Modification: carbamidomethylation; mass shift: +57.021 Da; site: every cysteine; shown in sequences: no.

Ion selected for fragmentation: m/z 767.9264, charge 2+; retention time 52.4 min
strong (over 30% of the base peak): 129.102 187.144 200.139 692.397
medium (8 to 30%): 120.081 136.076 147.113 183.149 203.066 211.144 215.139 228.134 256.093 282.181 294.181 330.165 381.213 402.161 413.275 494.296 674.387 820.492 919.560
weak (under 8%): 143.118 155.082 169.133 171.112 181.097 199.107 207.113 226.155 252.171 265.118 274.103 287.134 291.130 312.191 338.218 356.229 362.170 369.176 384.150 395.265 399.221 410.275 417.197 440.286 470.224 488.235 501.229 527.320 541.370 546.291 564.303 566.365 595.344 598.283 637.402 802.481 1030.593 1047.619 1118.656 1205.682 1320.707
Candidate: TLDSAQVKPTLSFK, probability 99%
Mods: none
Calculated mass: 1533.8403 Da
Precursor error: -1.3 ppm
Explained intensity: 79%
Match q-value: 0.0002
Source protein: Sphingolipid long chain base-responsive protein PIL1 (PIL1, P53252)
Taxon: Saccharomyces cerevisiae
Order taken from the database: T1-L2
Interpreted peaks: imm(F) 120.081; y1-H2O 129.102; y1 147.113; int(PT-CO) 171.112; int(PT-H2O) 181.097; a2 187.144; int(PT) 199.107; int(QV-CO) 200.139; int(DS) 203.066; b2 215.139; int(KP) 226.155; int(QV) 228.134; int(DSA-H2O) 256.093; int(DSA) 274.103; int(SAQ) 287.134; y2 294.181; int(PTL) 312.191; b3 330.165; int(QVK) 356.229; y3 381.213; int(PTLS) 399.221; int(DSAQ) 402.161; b4 417.197; int(KPTL) 440.286; b5-H2O 470.224; b5 488.235; y4 494.296; int(PTLSF) 546.291; y5 595.344; b6-H2O 598.283; y6-H2O 674.387; y6 692.397; y7-H2O 802.481; y7 820.492; y8 919.560; y9-NH3 1030.593; y9 1047.619; y10 1118.656; y11 1205.682; y12 1320.707

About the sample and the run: Material from Saccharomyces cerevisiae was analysed. Sample details: medium: YPD. Protease: trypsin. MS instrument: Q Exactive HF.